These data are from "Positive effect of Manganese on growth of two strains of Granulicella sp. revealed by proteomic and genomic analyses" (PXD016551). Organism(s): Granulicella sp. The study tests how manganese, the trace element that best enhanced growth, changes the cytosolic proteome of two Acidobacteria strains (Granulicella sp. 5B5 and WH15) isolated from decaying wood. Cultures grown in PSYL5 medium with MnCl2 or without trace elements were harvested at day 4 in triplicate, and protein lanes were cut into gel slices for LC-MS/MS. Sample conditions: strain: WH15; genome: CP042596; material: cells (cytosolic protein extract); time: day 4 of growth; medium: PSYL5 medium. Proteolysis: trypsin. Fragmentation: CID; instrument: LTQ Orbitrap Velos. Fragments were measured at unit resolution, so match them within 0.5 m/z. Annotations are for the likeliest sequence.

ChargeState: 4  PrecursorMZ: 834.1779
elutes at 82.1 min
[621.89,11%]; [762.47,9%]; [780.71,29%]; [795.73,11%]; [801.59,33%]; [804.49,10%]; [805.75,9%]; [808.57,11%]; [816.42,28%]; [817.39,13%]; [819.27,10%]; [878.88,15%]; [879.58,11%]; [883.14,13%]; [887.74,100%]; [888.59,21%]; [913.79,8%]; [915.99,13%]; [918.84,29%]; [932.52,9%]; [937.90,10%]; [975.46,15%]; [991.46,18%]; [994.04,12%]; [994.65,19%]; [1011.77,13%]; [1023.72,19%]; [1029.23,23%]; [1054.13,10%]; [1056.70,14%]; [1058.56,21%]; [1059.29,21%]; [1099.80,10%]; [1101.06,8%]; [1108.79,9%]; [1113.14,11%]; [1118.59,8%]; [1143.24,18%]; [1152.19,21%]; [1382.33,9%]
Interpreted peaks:
819.27,y7
991.46,y9 +GD
621.89,y12²⁺ +GGH
801.59,y15²⁺ +FVL
887.74,y17²⁺ +TA
994.04,y19²⁺ +NV
1058.56,y20²⁺ +E
804.49,b7
932.52,b8 +Q
1118.59,b10 +VS
Possible identities:
1) TFIAEELQVSVENVTAFVLGGHGDTM(+15.99)VPLSR with an M+1 precursor (prob. 85%)
Calculated monoisotopic mass: 3331.6758 Da
Explained intensity: 34%
Source protein: Malate dehydrogenase (mdh, A0A4Q0SYM7)
Precursor neutral mass: 3332.682 Da (M+1 peak)